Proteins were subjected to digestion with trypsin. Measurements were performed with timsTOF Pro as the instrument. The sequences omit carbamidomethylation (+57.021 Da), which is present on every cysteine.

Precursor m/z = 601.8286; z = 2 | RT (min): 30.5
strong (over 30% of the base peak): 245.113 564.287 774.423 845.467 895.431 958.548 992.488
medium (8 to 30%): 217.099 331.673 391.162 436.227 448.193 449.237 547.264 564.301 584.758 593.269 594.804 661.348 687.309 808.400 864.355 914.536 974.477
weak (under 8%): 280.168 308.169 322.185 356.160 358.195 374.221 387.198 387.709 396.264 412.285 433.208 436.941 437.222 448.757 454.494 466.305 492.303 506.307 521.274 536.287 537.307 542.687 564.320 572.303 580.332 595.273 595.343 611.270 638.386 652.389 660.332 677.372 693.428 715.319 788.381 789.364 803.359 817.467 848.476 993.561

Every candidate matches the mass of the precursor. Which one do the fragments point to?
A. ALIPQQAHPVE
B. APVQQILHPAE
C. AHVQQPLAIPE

AHVQQPLAIPE, listed as C. Count of matched b and y ions: 1 for A, 0 for B and 10 for C.

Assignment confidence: very high, 99%
Labelled peaks: b8 at 845.47, b9 at 958.55, b7 at 774.42, b5 at 564.29, y2 at 245.11, b5-NH3 at 547.26, b4 at 436.23, b6 at 661.35, a8 at 817.47, y3 at 358.20, b7^2 at 387.71, b3 at 308.17